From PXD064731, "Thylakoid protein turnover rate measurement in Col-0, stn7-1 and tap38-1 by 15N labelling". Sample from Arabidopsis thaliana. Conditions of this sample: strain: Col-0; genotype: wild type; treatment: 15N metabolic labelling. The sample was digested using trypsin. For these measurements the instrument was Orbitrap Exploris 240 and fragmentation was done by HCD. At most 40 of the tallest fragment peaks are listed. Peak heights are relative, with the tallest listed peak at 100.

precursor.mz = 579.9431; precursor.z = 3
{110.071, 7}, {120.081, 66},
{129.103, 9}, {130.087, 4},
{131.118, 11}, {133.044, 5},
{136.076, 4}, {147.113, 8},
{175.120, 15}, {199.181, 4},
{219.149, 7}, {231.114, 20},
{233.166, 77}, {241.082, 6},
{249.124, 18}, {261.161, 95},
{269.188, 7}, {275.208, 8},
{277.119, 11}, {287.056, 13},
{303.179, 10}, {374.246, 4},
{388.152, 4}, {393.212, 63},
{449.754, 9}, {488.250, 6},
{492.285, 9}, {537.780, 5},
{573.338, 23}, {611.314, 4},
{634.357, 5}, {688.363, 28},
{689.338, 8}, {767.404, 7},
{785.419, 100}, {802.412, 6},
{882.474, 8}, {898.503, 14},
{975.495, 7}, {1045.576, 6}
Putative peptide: (-17.03)-QFEEFVDSFHVDKK (0.90)
Formula: C81H112N18O25; Calculated mass: 1736.8046 Da; Matched intensity: 21%; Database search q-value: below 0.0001; Observed mass: 1736.807 Da; Residues the ladder does not order: Q1-E3, D7-D12
Explained peaks: 110.071 is imm(H), 120.081 is imm(F), 129.103 is y1-H2O, 130.087 is y1-NH3, 147.113 is y1, 231.114 is a2, 275.208 is y2, 388.152 is b3, 488.250 is y8^2, 537.780 is y9^2, 611.314 is y10^2, 975.495 is y8
Likely also present: IFLPDGLLDR [z=2] - 175.120 is y1, 261.161 is b2, 374.246 is b3, 573.338 is y5, 688.363 is y6, 785.419 is y7, 898.503 is y8, 1045.576 is y9